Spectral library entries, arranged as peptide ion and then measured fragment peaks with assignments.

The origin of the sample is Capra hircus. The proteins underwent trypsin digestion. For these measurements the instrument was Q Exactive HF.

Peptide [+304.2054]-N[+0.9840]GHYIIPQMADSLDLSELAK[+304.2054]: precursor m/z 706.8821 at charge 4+
[101.071, 8](Imm-Q) [102.055, 27](Imm-E)
[104.053, 17](Imm-M) [110.072, 21](Imm-H)
[129.103, 9] [136.076, 36](Imm-Y)
[139.087, 12] [141.093, 13]
[145.100, 15] [147.109, 23]
[149.116, 11] [172.129, 11]
[175.120, 8] [183.113, 9](internal SL-18)
[191.107, 10] [199.074, 10]
[201.123, 24](internal SL) [201.183, 41]
[203.184, 29] [205.192, 16]
[217.082, 17](internal SE) [219.192, 32]
[221.194, 20] [223.201, 10]
[226.119, 60](internal PQ) [227.434, 12]
[288.204, 16] [298.140, 13]
[305.210, 22](tag ion) [307.661, 44](b3^2)
[357.160, 19](internal PQM) [375.200, 7]
[389.194, 70](b4^2) [418.293, 20]
[420.235, 30](b1) [428.198, 14](internal PQMA)
[431.741, 17] [445.736, 55](b5^2)
[451.314, 84](y1) [477.257, 9](b2)
[502.278, 45](b6^2) [522.352, 86](y2)
[526.201, 8] [543.225, 27](internal PQMAD)
[614.323, 39](b3) [614.840, 33](b8^2)
[635.436, 31](y3) [680.349, 7](b9^2)
[690.421, 7] [742.434, 9]
[749.384, 16](a4) [764.480, 14](y4)
[773.389, 14](b11^2) [777.374, 25](b4)
[778.389, 12] [851.510, 9](y5)
[858.354, 18] [859.386, 8]
[872.446, 16](b5-18) [890.464, 61](b5)
[975.539, 8] [1003.548, 100](b6)
[1109.598, 8] [2886.476, 11]
Match probability: 0.99